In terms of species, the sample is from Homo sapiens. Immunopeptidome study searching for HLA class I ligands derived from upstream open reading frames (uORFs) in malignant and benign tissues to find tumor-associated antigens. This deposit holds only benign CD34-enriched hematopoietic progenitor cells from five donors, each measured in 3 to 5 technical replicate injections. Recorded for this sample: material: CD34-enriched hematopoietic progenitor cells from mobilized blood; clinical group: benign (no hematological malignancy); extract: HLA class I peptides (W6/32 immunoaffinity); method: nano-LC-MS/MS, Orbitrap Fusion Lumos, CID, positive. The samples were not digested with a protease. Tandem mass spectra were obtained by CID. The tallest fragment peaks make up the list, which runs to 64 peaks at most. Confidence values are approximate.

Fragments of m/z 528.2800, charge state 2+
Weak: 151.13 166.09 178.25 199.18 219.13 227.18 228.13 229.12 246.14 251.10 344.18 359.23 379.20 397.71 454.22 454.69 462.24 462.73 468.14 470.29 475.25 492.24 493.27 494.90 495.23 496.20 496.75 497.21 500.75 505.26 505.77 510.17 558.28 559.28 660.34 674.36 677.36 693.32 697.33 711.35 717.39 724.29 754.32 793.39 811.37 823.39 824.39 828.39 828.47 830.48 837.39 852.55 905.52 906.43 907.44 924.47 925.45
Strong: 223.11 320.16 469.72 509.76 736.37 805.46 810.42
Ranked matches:
  SYKNGFLNL (confidence 0.99)
PTMs: none
Chemical formula: C49H74N12O14
Theoretical neutral mass: 1054.5447 Da
Error: +0.7 ppm
Share of listed intensity explained: 32%
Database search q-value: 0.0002
Neutral mass: 1054.545 Da
Residues the ladder does not order: S1-Y2, N4-F6
Assigned peaks: 223.11 a2; 228.13 y2-H2O; 229.12 y2-NH3; 246.14 y2; 251.10 b2; 359.23 y3; 379.20 b3; 454.22 b8-NH3 2+; 462.73 b8 2+; 660.34 y6-NH3; 677.36 y6; 697.33 b6; 793.39 b7-NH3; 805.46 y7; 810.42 b7; 907.44 b8-NH3; 924.47 b8